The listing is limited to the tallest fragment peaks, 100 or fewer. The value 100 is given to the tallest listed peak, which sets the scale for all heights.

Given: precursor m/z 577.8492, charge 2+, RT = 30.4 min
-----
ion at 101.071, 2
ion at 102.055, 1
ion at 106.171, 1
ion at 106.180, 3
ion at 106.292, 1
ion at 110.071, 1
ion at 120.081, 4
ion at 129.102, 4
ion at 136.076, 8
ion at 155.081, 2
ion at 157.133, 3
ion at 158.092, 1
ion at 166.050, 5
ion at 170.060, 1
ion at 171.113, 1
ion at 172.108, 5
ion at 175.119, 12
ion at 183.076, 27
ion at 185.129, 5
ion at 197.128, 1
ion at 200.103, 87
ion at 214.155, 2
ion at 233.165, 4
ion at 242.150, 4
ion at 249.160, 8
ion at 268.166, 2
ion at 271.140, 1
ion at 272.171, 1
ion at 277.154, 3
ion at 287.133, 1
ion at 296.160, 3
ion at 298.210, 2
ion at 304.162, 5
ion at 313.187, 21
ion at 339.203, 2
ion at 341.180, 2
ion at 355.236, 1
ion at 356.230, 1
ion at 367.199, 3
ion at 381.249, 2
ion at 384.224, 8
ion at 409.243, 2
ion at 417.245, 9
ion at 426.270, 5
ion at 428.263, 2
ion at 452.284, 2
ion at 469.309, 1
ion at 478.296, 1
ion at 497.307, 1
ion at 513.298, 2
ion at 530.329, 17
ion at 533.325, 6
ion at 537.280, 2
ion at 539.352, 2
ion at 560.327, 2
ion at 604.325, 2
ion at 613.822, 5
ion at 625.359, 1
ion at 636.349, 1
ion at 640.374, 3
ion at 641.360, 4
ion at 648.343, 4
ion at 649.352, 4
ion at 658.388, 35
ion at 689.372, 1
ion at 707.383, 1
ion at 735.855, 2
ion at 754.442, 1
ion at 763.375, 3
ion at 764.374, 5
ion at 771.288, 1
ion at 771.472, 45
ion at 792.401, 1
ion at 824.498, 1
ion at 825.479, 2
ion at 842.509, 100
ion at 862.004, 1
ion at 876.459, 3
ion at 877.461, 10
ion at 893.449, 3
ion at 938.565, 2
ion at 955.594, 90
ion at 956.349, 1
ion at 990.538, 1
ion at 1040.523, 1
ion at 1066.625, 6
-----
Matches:
1. AQIALQIIER, probability 0.99
Elemental formula: C51H91N15O15
Bonds covered: 8 of 9
Source protein: Phosphopantothenate--cysteine ligase (Amuc_0471, B2UNT9)
Residues: 198-207
Interpreted peaks: 101.071 (Imm-Q); 102.055 (Imm-E); 157.133 (int IA-CO); 158.092 (y1-NH3); 172.108 (a2); 175.119 (y1); 183.076 (b2-NH3); 185.129 (int IA); 200.103 (b2); 214.155 (int QI-CO); 242.150 (int QI); 287.133 (y2-NH3); 296.160 (b3-NH3); 298.210 (int IAL); 304.162 (y2); 313.187 (b3); 355.236 (int LQI); 356.230 (a4); 367.199 (b4-NH3); 384.224 (b4); 417.245 (y3); 426.270 (int QIAL); 469.309 (a5); 478.296 (y8++); 497.307 (b5); 513.298 (y4-NH3); 530.329 (y4); 533.325 (y9-H2O++); 640.374 (y5-H2O); 641.360 (y5-NH3); 658.388 (y5); 754.442 (y6-NH3); 771.472 (y6); 824.498 (y7-H2O); 825.479 (y7-NH3); 842.509 (y7); 938.565 (y8-NH3); 955.594 (y8); 1066.625 (y9-NH3)
Probable co-eluting peptide: YLLDGYGVPR (2+, m/z 576.81): 272.171 (y2); 277.154 (b2); 428.263 (y4); 648.343 (y6); 763.375 (y7); 876.459 (y8)

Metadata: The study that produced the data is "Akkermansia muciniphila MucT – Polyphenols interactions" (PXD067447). The sample analysed here came from Akkermansia muciniphila ATCC BAA-835. Conditions of this sample: strain: MucT (ATCC BAA-835); material: cells; medium: basal medium; treatment: vehicle control; time: 12 h. Protein cleavage by trypsin. Note that the data were acquired on Orbitrap Exploris 480 with HCD fragmentation.